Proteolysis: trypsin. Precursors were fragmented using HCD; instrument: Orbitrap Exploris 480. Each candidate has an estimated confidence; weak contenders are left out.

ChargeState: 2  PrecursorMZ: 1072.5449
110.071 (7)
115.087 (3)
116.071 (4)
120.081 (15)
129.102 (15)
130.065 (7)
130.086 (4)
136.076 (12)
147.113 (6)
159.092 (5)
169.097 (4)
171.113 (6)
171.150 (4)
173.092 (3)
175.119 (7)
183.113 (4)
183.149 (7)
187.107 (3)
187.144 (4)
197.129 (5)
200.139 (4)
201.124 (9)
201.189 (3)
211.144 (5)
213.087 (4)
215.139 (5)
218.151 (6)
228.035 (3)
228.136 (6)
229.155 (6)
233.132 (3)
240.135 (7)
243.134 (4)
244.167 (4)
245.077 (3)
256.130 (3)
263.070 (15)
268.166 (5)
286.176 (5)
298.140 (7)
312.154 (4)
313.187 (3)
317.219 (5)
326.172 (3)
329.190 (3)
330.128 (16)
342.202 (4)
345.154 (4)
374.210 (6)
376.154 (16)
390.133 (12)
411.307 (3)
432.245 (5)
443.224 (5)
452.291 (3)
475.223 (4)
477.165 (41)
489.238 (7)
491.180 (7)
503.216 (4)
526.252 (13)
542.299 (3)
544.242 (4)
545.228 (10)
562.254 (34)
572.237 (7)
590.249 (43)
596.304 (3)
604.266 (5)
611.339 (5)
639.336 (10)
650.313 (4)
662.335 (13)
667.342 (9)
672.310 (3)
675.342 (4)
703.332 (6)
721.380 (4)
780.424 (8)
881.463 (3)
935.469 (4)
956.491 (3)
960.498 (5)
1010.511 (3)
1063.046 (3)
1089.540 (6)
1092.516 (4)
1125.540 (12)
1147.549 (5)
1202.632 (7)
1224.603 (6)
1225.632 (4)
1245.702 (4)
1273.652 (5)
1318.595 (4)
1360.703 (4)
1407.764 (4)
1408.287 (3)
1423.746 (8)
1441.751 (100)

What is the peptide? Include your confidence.
DVDM(ox)LIPAALENAITEDVAK
ID confidence: almost certain, 99%
Runners-up: -

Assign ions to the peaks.
y14 (1441.75) | b5 (590.25) | b4 (477.17) | a5 (562.25) | b3 (330.13) | DM(ox)L internal (376.15) | y1-H2O (129.10) | b5-CH4SO (526.25) | y6 (662.34) | b6-CH4SO (639.34) | y2-NH3 (201.12) | y14-H2O (1423.75) | b5-H2O (572.24) | DM(ox)LI internal (489.24) | PAA internal (240.14) | y11 (1202.63) | y1 (147.11) | y2 (218.15) | b6 (703.33) | y10 (1089.54) | M(ox)LI internal (374.21) | y4 (432.25) | y9 (960.50) | y3 (317.22) | AIT internal (286.18) | AIT-H2O internal (268.17) | y12 (1273.65) | y1-NH3 (130.09) | a6 (675.34) | y14^2 (721.38) | VDM(ox)L internal (475.22) | y2-H2O (200.14) | y18-H2O^2 (956.49) | a2 (187.11) | PAALEN internal (596.30)